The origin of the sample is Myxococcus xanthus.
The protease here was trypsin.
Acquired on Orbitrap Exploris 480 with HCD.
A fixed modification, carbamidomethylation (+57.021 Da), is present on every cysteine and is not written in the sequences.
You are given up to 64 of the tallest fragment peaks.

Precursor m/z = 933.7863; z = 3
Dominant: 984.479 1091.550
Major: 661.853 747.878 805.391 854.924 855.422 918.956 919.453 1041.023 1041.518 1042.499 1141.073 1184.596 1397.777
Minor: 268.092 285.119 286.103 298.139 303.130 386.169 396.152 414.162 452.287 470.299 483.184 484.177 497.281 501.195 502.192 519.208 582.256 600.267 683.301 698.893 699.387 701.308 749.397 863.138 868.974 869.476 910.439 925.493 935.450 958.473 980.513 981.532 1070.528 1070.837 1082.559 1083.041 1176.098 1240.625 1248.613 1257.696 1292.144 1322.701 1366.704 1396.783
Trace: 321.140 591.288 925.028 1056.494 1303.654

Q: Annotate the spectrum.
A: [(980.513, "y8"), (1322.701, "y10 +WR"), (661.853, "y10++"), (747.878, "y12++ +GD"), (805.391, "y13++ +D"), (854.924, "y14++ +V"), (918.956, "y15++ +Q"), (984.479, "y16++ +M"), (1041.023, "y17++ +L"), (1091.550, "y18++ +T"), (1141.073, "y19++ +V"), (1184.596, "y20++ +S"), (1248.613, "y21++ +Q"), (1292.144, "y22++ +S"), (519.208, "b5"), (910.439, "y15-NH3++"), (1083.041, "y18-NH3++"), (1176.098, "y20-NH3++"), (286.103, "b3-H2O"), (414.162, "b4-H2O"), (501.195, "b5-H2O"), (600.267, "b6-H2O"), (701.308, "b7-H2O"), (285.119, "int SSQ-H2O"), (303.130, "int SSQ"), (855.422, "y14++ iso1"), (919.453, "y15++ iso1"), (1041.518, "y17++ iso1")]

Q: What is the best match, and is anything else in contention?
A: ESSQSVTLMQVDGDWRPYIFSTPR, probability 99%

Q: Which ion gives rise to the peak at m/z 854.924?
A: m/z 854.924: y14++, the last 14 residues (VDGDWRPYIFSTPR), charge 2+.

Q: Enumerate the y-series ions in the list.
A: y8, y10, y12, y13, y14, y15, y16, y17, y18, y19, y20, y21 and y22.